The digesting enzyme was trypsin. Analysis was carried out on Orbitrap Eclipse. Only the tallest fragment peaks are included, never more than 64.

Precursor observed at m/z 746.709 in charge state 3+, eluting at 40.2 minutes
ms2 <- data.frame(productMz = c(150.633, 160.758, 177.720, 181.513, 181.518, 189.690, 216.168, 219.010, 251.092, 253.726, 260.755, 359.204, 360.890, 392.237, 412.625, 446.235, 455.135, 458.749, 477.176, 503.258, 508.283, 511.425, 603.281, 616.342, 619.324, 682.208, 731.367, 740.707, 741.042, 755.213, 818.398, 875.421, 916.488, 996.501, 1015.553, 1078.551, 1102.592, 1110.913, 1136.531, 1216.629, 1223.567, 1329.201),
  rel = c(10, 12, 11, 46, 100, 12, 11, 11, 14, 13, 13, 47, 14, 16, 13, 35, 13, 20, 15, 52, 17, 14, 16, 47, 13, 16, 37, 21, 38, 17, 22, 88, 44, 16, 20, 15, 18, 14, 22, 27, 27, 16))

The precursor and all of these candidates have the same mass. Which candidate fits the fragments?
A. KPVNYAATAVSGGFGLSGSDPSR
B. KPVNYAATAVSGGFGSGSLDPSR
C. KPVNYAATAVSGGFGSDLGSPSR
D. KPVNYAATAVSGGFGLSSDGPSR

KPVNYAATAVSGGFGSDLGSPSR (C).

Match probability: 99%
Matched peaks:
m/z 359.20: y3
m/z 446.24: y4
m/z 458.75: b9²⁺
m/z 503.26: y5
m/z 508.28: b10²⁺
m/z 603.28: y13-H2O²⁺
m/z 616.34: y6
m/z 731.37: y7
m/z 740.71: p-H2O³⁺
m/z 741.04: p-NH3³⁺
m/z 818.40: y8
m/z 875.42: y9
m/z 916.49: b9
m/z 1015.55: b10
m/z 1102.59: b11
m/z 1136.53: y12
m/z 1216.63: b13
m/z 1223.57: y13